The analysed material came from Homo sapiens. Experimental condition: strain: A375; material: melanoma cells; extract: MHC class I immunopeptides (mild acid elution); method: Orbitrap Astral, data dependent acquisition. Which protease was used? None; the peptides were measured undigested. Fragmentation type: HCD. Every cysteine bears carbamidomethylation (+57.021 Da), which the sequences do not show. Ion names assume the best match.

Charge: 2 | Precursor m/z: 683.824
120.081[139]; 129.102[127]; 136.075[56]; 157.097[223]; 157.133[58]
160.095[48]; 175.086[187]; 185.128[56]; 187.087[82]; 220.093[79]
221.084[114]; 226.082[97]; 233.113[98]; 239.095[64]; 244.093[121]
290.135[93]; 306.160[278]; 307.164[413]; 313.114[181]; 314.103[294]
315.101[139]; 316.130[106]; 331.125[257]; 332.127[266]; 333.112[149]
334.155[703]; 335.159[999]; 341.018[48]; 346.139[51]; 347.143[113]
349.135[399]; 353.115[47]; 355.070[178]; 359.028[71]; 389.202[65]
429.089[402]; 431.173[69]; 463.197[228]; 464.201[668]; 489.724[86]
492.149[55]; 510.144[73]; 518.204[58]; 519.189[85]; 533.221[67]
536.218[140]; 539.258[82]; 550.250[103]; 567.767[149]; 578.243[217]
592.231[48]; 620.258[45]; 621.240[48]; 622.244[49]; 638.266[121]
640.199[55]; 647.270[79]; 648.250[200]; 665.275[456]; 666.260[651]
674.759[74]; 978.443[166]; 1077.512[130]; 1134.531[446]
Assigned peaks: 136.075: immonium Y; 157.133: a2; 185.128: b2; 233.113: y2; 290.135: y3; 389.202: y4; 489.724: b8(2+); 539.258: b9(2+); 567.767: b10(2+); 978.443: b8; 1077.512: b9; 1134.531: b10
Shortlist:
1) ALEKDYEEVGVD	good
Mods: none
Elemental formula: C59H91N13O24
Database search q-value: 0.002
Neutral mass: 1365.633 Da
Stretches of unproven order: A1-L2, E3-E8, V11-D12